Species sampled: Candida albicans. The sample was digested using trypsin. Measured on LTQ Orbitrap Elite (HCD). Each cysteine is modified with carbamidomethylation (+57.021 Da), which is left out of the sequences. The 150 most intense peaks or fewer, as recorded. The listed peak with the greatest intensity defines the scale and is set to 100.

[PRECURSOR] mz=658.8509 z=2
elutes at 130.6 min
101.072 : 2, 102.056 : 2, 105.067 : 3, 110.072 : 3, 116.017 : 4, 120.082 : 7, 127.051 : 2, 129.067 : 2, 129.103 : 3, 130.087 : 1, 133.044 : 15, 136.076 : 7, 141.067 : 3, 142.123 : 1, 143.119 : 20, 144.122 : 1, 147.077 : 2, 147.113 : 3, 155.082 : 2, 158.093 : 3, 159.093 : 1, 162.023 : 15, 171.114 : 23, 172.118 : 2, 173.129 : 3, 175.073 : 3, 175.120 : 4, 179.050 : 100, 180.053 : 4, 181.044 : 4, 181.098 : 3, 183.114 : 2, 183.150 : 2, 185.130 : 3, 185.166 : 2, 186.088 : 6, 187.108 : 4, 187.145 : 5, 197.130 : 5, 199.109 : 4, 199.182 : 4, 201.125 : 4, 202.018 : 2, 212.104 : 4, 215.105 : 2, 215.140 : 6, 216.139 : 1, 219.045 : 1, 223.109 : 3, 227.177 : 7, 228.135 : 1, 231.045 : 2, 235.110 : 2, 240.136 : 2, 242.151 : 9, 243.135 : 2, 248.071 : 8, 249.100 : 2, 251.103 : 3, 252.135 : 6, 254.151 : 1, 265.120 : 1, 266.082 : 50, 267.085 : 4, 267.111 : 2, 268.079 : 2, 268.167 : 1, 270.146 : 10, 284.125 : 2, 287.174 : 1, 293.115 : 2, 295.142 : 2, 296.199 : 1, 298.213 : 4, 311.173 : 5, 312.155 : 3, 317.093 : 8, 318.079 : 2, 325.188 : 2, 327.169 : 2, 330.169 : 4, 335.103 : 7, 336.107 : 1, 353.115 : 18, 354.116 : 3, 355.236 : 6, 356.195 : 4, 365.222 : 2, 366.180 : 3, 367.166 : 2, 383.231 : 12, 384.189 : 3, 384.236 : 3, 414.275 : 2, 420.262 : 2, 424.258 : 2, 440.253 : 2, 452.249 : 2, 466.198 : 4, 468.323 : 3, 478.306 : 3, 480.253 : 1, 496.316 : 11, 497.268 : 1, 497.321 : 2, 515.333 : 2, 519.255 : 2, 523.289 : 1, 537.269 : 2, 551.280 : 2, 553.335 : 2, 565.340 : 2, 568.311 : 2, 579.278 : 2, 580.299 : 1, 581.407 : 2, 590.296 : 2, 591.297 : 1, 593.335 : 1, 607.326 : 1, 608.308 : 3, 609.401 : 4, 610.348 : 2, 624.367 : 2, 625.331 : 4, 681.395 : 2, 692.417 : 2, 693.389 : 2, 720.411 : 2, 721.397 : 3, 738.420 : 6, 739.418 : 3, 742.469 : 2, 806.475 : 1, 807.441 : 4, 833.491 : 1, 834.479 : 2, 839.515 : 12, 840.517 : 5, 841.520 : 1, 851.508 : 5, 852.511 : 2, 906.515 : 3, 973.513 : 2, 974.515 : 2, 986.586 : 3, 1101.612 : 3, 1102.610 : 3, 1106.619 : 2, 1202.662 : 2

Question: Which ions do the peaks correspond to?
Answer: 179.050 -> y1 +C, 266.082 -> y2 +S, 353.115 -> y3 +S, 466.198 -> y4 +L, 579.278 -> y5 +L, 171.114 -> b2 +GL, 242.151 -> b3 +A, 356.195 -> b4 +N, 625.331 -> b7 +PTA, 738.420 -> b8 +L, 851.508 -> b9 +L, 248.071 -> y2-H2O, 335.103 -> y3-H2O, 537.269 -> b6-NH3, 607.326 -> b7-H2O, 608.308 -> b7-NH3, 720.411 -> b8-H2O, 721.397 -> b8-NH3, 833.491 -> b9-H2O, 834.479 -> b9-NH3, 143.119 -> a2, 147.077 -> internal-SS-CO, 158.093 -> internal-AN-CO, 173.129 -> internal-LS-CO, 175.073 -> internal-SS, 181.098 -> internal-PT-H2O, 183.114 -> internal-LS-H2O, 185.130 -> internal-LA, 186.088 -> internal-AN, 199.109 -> internal-PT, 199.182 -> internal-LL-CO, 201.125 -> internal-LS, 212.104 -> internal-NP, 227.177 -> internal-LL, 252.135 -> internal-PTA-H2O, 270.146 -> internal-PTA, 298.213 -> internal-ALL, 383.231 -> internal-PTAL, 384.189 -> internal-ANPT, 496.316 -> internal-PTALL, 609.401 -> internal-PTALLL, 133.044 -> immonium C(cam), 144.122 -> a2 isotope, 172.118 -> b2 isotope, 180.053 -> y1 isotope, 267.085 -> y2 isotope, 336.107 -> y3-H2O isotope, 354.116 -> y3 isotope, 384.236 -> internal-PTAL isotope, 497.321 -> internal-PTALL isotope, 739.418 -> b8 isotope, 852.511 -> b9 isotope

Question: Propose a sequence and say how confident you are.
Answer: GLANPTALLLSSC
Probability correct: 0.99
Not ruled out: n/a